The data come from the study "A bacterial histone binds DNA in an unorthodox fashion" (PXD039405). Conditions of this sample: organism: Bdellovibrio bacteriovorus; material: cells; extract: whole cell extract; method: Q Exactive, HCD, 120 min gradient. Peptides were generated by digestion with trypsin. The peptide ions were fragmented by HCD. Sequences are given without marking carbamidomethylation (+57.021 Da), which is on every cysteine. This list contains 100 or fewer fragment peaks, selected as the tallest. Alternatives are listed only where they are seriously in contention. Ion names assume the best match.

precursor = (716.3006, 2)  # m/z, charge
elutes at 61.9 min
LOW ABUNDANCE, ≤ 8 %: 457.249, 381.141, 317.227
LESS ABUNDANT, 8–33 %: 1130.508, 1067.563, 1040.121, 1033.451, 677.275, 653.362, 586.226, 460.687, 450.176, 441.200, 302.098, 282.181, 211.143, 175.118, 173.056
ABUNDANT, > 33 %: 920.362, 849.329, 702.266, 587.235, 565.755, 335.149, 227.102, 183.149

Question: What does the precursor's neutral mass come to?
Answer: 1430.587 Da, calculated as (m/z − 1.00728) × 2.

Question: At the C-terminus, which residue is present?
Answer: The residue is arginine (R).

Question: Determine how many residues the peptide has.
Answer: The peptide is 12 residues long.

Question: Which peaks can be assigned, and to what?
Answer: 175.12 (y1); 335.15 (y2); 450.18 (y3); 587.24 (y4); 702.27 (y5); 849.33 (y6); 920.36 (y7); 460.69 (y7^2+); 1033.45 (y8); 1130.51 (y9); 565.76 (y9^2+); 173.06 (b2); 302.10 (b3); 381.14 (b4-18); 183.15 (internal PI-28); 211.14 (internal PI); 227.10 (internal EP); 282.18 (internal PIA)

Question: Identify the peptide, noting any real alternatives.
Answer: GDEPIAFDHDCR (confidence 0.99)

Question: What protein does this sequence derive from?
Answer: Fumarate reductase (AZI86_06740, A0A150WRA5, Bdellovibrio bacteriovorus), residues 54 to 65 (not unique: other genes encoding it, 3).

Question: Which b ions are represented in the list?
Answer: b2 and b3.

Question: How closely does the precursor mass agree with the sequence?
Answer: m/z calculated: 716.3015. Resulting error: -1.3 ppm.

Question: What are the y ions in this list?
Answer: y1, y2, y3, y4, y5, y6, y7, y8 and y9.